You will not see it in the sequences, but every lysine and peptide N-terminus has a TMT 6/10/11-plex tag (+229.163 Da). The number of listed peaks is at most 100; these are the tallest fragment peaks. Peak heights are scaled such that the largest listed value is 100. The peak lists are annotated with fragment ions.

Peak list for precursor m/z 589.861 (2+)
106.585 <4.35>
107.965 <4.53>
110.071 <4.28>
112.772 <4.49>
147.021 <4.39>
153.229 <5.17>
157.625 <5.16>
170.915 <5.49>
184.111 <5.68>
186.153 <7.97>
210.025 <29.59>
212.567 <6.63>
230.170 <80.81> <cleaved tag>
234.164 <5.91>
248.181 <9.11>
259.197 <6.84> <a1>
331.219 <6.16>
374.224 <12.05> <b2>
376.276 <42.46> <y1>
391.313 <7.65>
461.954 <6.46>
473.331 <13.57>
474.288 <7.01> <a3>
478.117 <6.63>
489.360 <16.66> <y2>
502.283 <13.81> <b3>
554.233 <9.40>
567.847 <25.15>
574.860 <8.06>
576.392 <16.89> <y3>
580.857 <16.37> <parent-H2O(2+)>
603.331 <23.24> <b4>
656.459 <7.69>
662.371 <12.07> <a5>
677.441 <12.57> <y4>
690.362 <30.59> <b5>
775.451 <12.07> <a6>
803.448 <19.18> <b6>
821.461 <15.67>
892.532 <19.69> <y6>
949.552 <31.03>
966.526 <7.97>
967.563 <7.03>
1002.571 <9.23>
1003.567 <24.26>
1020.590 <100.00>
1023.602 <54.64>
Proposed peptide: GSQTSLK
Assignment confidence: 0.99
Close rivals: nothing close
Matched intensity: 44%
Bond coverage: 6 of 6
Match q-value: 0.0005
Protein: Kinesin-like protein (KIF23, A0A8C0YX46)
Order not shown by the fragments: none

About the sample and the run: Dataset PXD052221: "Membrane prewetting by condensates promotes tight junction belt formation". The material is from Canis lupus familiaris. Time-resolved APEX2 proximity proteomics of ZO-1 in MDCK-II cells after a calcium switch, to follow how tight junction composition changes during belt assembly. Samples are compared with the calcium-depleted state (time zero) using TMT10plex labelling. Experimental condition: strain: MDCK-II. Digest: trypsin. Instrument: Orbitrap Fusion Lumos.